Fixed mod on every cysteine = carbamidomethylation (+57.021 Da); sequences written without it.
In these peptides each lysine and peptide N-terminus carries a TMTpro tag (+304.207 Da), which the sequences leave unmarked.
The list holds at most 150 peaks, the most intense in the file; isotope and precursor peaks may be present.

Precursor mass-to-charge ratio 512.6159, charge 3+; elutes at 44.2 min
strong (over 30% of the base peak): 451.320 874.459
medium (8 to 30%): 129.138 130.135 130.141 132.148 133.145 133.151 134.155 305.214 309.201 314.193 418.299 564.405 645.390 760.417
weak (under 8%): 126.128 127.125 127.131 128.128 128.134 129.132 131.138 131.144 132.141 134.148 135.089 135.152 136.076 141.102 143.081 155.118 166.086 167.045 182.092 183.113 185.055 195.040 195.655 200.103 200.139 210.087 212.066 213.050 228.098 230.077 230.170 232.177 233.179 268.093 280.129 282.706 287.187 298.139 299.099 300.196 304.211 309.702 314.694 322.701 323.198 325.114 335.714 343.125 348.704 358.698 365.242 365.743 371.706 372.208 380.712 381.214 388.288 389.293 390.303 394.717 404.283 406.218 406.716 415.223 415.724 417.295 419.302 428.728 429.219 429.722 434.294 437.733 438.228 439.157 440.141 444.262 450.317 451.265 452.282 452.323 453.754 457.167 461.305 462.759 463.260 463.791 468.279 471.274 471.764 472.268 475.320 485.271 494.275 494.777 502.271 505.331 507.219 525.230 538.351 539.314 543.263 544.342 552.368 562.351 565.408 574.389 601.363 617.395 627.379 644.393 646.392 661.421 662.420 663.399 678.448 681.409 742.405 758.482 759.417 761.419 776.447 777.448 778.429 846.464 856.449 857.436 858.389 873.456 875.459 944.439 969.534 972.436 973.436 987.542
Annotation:
451.320	y1 +K
564.405	y2 +I
282.706	y2++
678.448	y3 +N
418.299	b1 +I
475.320	b2 +G
562.351	b3 +S
858.389	b5 +T[Phospho]D
972.436	b6 +N
434.294	y1-NH3
661.421	y3-NH3
776.447	y4-NH3
544.342	b3-H2O
645.390	b4-H3PO4
760.417	b5-H3PO4
874.459	b6-H3PO4
987.542	b7-H3PO4
390.303	a1
944.439	a6
230.077	internal DN
305.214	tag ion
126.128	reporter ion
127.125	reporter ion
127.131	reporter ion
128.128	reporter ion
128.134	reporter ion
129.132	reporter ion
129.138	reporter ion
130.135	reporter ion
130.141	reporter ion
131.138	reporter ion
131.144	reporter ion
132.141	reporter ion
132.148	reporter ion
133.145	reporter ion
133.151	reporter ion
134.148	reporter ion
134.155	reporter ion
135.152	reporter ion
419.302	b1 iso1
452.323	y1 iso1
565.408	y2 iso1
646.392	b4-H3PO4 iso1
662.420	y3-NH3 iso1
761.419	b5-H3PO4 iso1
777.448	y4-NH3 iso1
875.459	b6-H3PO4 iso1
973.436	b6 iso1
Candidate: IGST[Phospho]DNIK (confidence 0.75); alternatively IGS[Phospho]TDNIK (confidence 0.20)
The fragments leave the site open.
Organism: Homo sapiens
Precursor neutral mass: 1534.826 Da

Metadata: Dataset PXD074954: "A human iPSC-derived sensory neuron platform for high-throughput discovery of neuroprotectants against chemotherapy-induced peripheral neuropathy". Source organism: Homo sapiens. Recorded for this sample: run type: fraction series; extract: Fe-NTA phosphopeptide enrichment; fraction: 22. Protein digestion was performed with trypsin. For these measurements the instrument was Orbitrap Ascend and fragmentation was done by HCD.